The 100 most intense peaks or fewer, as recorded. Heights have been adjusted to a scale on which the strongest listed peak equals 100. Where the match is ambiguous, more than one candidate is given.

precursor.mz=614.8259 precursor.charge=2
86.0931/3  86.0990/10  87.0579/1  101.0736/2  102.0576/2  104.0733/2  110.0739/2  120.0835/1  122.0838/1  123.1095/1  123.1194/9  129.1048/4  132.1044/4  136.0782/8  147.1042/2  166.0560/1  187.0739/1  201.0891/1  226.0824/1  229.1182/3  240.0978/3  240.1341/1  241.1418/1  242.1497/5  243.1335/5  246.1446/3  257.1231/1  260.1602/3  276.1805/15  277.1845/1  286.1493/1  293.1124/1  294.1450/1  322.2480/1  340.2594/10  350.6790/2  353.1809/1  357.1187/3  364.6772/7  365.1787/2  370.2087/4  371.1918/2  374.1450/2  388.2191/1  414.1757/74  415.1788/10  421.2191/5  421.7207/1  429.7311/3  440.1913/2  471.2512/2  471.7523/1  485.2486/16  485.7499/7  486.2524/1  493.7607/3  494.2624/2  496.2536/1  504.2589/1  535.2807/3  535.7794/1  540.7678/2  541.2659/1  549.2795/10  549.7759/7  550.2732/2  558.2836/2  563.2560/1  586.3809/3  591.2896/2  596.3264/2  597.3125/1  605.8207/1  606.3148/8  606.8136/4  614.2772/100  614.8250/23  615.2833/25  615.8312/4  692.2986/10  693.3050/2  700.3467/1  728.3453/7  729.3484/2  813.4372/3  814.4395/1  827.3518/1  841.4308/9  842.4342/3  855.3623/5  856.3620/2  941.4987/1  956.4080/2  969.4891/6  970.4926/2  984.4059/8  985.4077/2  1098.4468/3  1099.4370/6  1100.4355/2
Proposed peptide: REFASHLQQL, probability 0.99
Precursor error: +1.0 ppm
Bond coverage: 7 of 9
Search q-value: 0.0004
Source protein: Nuclear mitotic apparatus protein 1 (NUMA1, Q14980)
Precursor neutral mass: 1227.637 Da
Order not fixed by the main ion series: R1-E2, F3-A4
Ion assignments: y2-H2O (242.1497) | y2-NH3 (243.1335) | y2 (260.1602) | b2 (286.1493) | b6++ (364.6772) | b6++ iso1 (365.1787) | y3-H2O (370.2087) | y3-NH3 (371.1918) | y3 (388.2191) | b7++ (421.2191) | b7++ iso1 (421.7207) | b8++ (485.2486) | b8++ iso1 (485.7499) | b8++ iso2 (486.2524) | b4 (504.2589) | b9-NH3++ (540.7678) | b9-NH3++ iso1 (541.2659) | b9++ (549.2795) | b9++ iso1 (549.7759) | b9++ iso2 (550.2732) | b5 (591.2896) | precursor-H2O++ (605.8207) | precursor-NH3++ (606.3148) | precursor-NH3++ iso1 (606.8136) | precursor++ (614.8250) | b6 (728.3453) | b6 iso1 (729.3484) | a7 (813.4372) | a7 iso1 (814.4395) | b7 (841.4308) | b7 iso1 (842.4342) | a8 (941.4987) | b8 (969.4891) | b8 iso1 (970.4926)
Likely also present: REYNEYENI/2 at m/z 615.28, with y2 (246.1446) | b4 (563.2560) | b5 (692.2986) | b6 (855.3623) | b7 (984.4059) | b8 (1098.4468)

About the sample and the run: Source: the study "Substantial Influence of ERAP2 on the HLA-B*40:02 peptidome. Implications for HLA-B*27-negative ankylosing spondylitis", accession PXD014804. The sample is from Homo sapiens. Recorded for this sample: strain: HMy2.C1R transfected with HLA-B*40:02; material: B lymphoblastoid cells; extract: HLA class I-bound peptides (W6/32 immunoaffinity, acid elution). Protease: none. The instrument was Q Exactive, and the fragmentation method was HCD.